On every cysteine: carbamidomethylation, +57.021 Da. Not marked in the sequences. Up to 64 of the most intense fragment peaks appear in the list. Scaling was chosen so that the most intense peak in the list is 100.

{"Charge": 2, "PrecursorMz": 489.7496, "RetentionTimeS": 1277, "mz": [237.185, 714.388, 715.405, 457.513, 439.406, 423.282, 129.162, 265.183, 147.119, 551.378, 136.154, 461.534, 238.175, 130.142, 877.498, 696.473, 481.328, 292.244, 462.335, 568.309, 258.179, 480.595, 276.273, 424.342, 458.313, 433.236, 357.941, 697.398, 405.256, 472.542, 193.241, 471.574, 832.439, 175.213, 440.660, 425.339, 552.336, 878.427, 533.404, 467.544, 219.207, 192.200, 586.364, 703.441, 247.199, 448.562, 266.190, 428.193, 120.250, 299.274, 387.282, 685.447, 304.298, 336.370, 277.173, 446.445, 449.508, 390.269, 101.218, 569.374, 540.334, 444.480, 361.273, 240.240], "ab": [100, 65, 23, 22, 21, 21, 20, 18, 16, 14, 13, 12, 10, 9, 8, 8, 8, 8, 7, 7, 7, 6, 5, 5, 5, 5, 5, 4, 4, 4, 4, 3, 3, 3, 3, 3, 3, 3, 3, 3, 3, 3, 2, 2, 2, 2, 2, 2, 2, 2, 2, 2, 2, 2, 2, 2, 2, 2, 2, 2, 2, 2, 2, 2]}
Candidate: TYYKFEK, tentative
Measured neutral mass: 977.485 Da
What each peak is: y5 714.388

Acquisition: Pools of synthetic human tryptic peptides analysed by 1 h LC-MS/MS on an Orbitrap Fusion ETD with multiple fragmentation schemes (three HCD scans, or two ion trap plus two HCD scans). Sample conditions: run type: standard. Fragmentation: HCD. Sample: chemically synthesised peptides.